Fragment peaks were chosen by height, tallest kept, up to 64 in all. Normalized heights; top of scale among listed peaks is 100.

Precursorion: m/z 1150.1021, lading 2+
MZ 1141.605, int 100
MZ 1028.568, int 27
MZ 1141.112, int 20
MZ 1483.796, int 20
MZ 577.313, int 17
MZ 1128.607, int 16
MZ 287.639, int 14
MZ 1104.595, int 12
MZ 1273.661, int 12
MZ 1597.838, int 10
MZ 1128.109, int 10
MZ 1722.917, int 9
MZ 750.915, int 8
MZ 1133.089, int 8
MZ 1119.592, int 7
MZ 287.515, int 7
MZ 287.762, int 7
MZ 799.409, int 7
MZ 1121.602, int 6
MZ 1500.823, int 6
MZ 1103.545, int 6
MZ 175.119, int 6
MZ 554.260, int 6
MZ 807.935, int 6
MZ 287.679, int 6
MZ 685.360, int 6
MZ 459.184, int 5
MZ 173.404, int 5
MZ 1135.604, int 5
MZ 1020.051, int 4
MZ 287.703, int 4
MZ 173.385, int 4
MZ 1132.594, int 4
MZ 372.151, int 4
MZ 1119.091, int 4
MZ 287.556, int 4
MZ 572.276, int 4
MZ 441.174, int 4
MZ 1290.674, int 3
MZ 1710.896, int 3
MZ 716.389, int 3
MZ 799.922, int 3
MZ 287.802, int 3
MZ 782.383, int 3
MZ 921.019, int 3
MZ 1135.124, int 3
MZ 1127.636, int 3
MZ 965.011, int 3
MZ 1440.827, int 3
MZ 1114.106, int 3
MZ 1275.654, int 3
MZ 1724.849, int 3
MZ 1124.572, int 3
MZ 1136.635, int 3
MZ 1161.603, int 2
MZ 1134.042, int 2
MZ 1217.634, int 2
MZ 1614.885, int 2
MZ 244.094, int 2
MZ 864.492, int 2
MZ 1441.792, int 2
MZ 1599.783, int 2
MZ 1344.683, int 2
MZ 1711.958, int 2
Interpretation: NEQSLLNPIGINC(cam)IRPFGTR, probable
Modified residues: carbamidomethylation on C13
Share of listed intensity explained: 65%
Backbone bonds with an ion: 9 of 19
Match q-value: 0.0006
Order taken from the database: N1-E2, P8-I9, G10-R15, P16-T19
Assignments:
y1	175.119
b2	244.094
b3	372.151
b4-H2O	441.174
b4	459.184
b5-H2O	554.260
b5	572.276
y5	577.313
b6	685.360
y6-NH3	716.389
y13 2+	750.915
b7-NH3	782.383
b7	799.409
y14 2+	807.935
y15 2+	864.492
y16 2+	921.019
y18-NH3 2+	1020.051
y18 2+	1028.568
y9-NH3	1103.545
precursor-H2O 2+	1141.112
precursor-NH3 2+	1141.605
y11-NH3	1273.661
b12-H2O	1275.654
y11	1290.674
y13-NH3	1483.796
y13	1500.823
y14-NH3	1597.838
y14	1614.885
y15-NH3	1710.896
b15	1722.917

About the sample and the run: The sample comes from Ferrimicrobium acidiphilum DSM 19497. The sample: run type: fraction series; strain: DSM 19497; material: cells; fraction: basic reverse phase fraction 03. Proteolysis was carried out with trypsin. Mass spectrometer Orbitrap Fusion, fragmentation HCD.